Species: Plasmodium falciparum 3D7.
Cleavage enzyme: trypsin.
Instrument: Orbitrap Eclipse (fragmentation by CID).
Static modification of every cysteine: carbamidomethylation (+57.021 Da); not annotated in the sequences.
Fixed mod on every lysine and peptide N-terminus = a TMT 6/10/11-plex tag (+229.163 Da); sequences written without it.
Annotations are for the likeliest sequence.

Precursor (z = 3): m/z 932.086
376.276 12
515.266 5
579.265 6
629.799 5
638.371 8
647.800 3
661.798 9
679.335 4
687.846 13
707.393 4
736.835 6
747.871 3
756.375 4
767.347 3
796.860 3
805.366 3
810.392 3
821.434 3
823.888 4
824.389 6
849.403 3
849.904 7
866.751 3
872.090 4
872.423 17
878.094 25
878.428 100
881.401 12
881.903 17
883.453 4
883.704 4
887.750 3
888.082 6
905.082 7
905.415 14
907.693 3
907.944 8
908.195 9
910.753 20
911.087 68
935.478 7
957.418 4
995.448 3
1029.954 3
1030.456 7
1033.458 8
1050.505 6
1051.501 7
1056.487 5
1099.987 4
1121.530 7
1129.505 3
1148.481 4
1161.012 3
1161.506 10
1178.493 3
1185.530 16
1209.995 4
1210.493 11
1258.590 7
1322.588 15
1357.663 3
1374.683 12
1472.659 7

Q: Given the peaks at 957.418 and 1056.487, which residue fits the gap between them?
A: It works out to 99.069, which fits valine (V) (residue mass 99.068).

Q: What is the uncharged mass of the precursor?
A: A neutral mass of 2793.236 Da follows from (m/z − 1.00728) × 3.

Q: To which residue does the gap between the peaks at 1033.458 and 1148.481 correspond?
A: Measured gap 115.023 versus residue mass 115.027: a match to aspartate (D).

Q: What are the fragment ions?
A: y1 +K = 376.276 | y3 +FD = 638.371 | y4 +S[Phospho] = 805.366 | y6 +NN = 1033.458 | y7 +D = 1148.481 | y10 +PNI = 1472.659 | y10++ = 736.835 | b3 +M[Oxidation]SD = 579.265 | b6 +QSY = 957.418 | b7 +V = 1056.487 | b8 +E = 1185.530 | b9 +H = 1322.588 | b9++ = 661.798 | b11++ +PN = 767.347 | b12++ +I = 823.888 | b13++ +D = 881.401 | b15++ +NN = 995.448 | b18++ +S[Phospho]FD = 1209.995 | y4-H3PO4 = 707.393 | y5-H3PO4 = 821.434 | y6-H3PO4 = 935.478 | y7-H3PO4 = 1050.505 | y10-H3PO4 = 1374.683 | y10-H3PO4++ = 687.846 | y11-H3PO4++ = 756.375 | y16-NH3++ = 1099.987 | b3-CH4SO = 515.266 | b8-CH4SO = 1121.530 | b9-CH4SO = 1258.590 | b16-H3PO4++ = 1029.954 | b18-H3PO4++ = 1161.012 | precursor-CH4SO+++ = 910.753 | b12++ iso1 = 824.389 | b13++ iso1 = 881.903 | b16-H3PO4++ iso1 = 1030.456 | y7-H3PO4 iso1 = 1051.501

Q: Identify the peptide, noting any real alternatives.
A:
* M[Oxidation]SDQSYVEHPNIDNNS[Phospho]FDK	high, 99%